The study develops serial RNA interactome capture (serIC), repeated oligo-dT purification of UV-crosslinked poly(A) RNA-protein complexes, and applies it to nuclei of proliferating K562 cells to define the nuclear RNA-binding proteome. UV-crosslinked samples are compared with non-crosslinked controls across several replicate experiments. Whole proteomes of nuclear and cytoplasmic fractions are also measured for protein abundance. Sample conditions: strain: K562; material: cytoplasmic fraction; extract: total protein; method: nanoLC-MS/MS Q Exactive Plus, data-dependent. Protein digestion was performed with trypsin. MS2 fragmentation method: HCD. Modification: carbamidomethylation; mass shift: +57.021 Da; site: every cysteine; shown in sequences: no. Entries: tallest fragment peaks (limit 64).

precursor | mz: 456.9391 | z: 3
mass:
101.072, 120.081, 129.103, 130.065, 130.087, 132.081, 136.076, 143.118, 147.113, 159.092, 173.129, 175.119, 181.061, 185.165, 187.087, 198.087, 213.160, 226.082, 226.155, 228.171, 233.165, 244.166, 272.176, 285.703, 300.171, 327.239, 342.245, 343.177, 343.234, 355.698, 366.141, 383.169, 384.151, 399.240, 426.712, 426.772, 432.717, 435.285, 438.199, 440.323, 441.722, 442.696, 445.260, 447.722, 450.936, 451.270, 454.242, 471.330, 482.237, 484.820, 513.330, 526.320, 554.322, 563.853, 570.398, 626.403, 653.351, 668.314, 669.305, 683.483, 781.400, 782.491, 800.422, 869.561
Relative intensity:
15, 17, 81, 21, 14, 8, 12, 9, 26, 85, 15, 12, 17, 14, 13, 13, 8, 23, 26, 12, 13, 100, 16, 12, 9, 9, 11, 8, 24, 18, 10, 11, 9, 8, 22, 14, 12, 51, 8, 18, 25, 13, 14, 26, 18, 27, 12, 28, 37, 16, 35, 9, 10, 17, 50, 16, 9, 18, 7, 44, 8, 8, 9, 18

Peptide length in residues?
It contains 12 residues.

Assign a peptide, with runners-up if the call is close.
{"QNTGVWLVKVPK": 0.99}

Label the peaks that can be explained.
101.072 [a1]; 129.103 [y1-H2O]; 130.087 [y1-NH3]; 147.113 [y1]; 159.092 [W immonium]; 185.165 [int LV-CO]; 213.160 [int LV]; 226.082 [b2-NH3]; 226.155 [y2-H2O]; 228.171 [int VK]; 244.166 [y2]; 272.176 [int WL-CO]; 285.703 [y5++]; 300.171 [int WL]; 327.239 [int VKV]; 342.245 [y6++]; 343.177 [int GVW]; 343.234 [y3]; 383.169 [b4-H2O]; 384.151 [b4-NH3]; 399.240 [int VWL]; 426.772 [y7-NH3++]; 435.285 [y7++]; 440.323 [int LVKV]; 450.936 [precursor-H2O+++]; 451.270 [precursor-H2O+++ 13C]; 471.330 [y4]; 482.237 [b5-H2O]; 484.820 [y8++]; 513.330 [y9++]; 554.322 [b10-H2O++]; 563.853 [y10++]; 570.398 [y5]; 668.314 [b6-H2O]; 669.305 [b6-NH3]; 683.483 [y6]; 781.400 [b7-H2O]; 869.561 [y7]

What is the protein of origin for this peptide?
General transcription factor IIF subunit 2 (GTF2F2, P13984), residues 14 to 25.

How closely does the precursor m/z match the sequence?
Theory gives m/z 456.9381; the error is then +2.2 ppm.

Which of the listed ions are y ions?
y1, y2, y3, y4, y5, y6, y7, y8, y9 and y10.